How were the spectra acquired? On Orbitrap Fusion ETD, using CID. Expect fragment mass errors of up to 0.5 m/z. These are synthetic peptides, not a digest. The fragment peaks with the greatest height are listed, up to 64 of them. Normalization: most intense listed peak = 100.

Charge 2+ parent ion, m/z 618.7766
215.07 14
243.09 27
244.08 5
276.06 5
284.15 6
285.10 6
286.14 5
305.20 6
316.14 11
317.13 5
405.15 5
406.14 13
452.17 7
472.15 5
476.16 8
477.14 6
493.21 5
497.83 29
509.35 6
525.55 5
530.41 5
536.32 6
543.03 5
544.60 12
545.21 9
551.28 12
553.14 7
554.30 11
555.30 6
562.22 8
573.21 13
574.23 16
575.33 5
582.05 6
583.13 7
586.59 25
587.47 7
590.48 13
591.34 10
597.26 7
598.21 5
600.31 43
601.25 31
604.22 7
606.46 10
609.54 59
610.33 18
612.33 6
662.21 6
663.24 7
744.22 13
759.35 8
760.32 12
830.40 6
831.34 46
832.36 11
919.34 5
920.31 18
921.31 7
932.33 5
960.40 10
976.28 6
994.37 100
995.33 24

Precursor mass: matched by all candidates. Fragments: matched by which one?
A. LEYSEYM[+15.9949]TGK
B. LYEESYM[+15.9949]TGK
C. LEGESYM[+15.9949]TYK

A: LEYSEYM[+15.9949]TGK. Count the b and y ions that match: 11 for A, 7 for B and 5 for C.

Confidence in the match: near certain
Annotation: 305.20 is y3, 452.17 is y4, 744.22 is y6, 831.34 is y7, 994.37 is y8, 497.83 is y8++, 562.22 is y9++, 243.09 is b2, 406.14 is b3, 493.21 is b4, 932.33 is b7, 597.26 is y5-H2O, 976.28 is y8-H2O, 476.16 is b4-NH3, 604.22 is b5-H2O, 215.07 is a2, 609.54 is prec-H2O++, 832.36 is y7 M+1, 995.33 is y8 M+1